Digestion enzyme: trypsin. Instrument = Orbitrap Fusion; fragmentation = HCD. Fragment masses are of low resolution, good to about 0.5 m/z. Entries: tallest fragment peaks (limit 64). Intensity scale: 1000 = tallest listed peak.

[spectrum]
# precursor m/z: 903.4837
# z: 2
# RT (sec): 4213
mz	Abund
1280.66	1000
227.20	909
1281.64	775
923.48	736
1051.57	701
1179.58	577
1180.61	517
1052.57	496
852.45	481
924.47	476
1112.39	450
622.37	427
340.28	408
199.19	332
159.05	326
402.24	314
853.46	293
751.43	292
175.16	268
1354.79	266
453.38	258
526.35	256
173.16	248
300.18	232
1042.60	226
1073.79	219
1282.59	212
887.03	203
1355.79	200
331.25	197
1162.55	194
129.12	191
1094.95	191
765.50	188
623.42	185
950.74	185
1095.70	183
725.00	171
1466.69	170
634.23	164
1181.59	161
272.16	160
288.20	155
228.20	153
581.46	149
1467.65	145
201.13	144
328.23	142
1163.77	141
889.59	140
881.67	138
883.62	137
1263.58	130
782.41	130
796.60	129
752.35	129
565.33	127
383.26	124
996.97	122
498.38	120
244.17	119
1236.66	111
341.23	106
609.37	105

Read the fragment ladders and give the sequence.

Precursor m/z 903.4837 at 2+ works out to 1804.953 Da neutral mass.

From the C-terminus, the y series, with water plus one proton (19.018) as its origin:
y1 175.16: +156.14 = R
y? 331.25: +156.09 = a mass that would fit R, or G + V
y? 402.24: +70.99 = A
y? 565.33: +163.09 = Y
y? 622.37: +57.04 = G
y? 751.43: +129.06 = E
y? 852.45: +101.02 = T
y? 923.48: +71.03 = A
y? 1051.57: +128.09 = K/Q
y? 1179.58: +128.01 = K/Q
y? 1280.66: +101.08 = T
y? 1466.69: +186.03 = W
Step from the final y ion to the whole peptide (MH+): 339.27 = unidentified residues

b ions: N-terminus first, starting mass one proton (1.007):
b2 227.20: +226.19 = a mass that would fit E + P, or L/I + L/I
b3 340.28: +113.08 = L/I
b4 526.35: +186.07 = W
b? 883.62: +357.27 = unidentified residues

These steps get as far as <226.19>LWT(K/Q)(K/Q)ATEGYA<156.09>R, leaving the gaps open. L is written for L/I.

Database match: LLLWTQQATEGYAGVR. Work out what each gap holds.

LL accounts for the 226.19 gap (calc. 226.168).
GV accounts for the 156.09 gap (calc. 156.090).
Total: 1804.947 Da calculated, 1804.953 Da from the precursor.

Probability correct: 0.99
Peaks accounted for: 175.16 -> y1+, 331.25 -> y3+, 402.24 -> y4+, 565.33 -> y5+, 622.37 -> y6+, 751.43 -> y7+, 852.45 -> y8+, 923.48 -> y9+, 1051.57 -> y10+, 1179.58 -> y11+, 1280.66 -> y12+, 1466.69 -> y13+, 227.20 -> b2+, 340.28 -> b3+, 526.35 -> b4+, 883.62 -> b7+, 453.38 -> y9-H2O++, 1162.55 -> y11-NH3+, 581.46 -> y11-H2O++, 1263.58 -> y12-NH3+, 725.00 -> y13-H2O++, 609.37 -> b5-H2O+, 199.19 -> a2+, 498.38 -> a4+, 159.05 -> Imm-W, 623.42 -> y6+ M+1, 752.35 -> y7+ M+1, 853.46 -> y8+ M+1, 924.47 -> y9+ M+1, 1052.57 -> y10+ M+1, 1180.61 -> y11+ M+1, 1281.64 -> y12+ M+1, 1467.65 -> y13+ M+1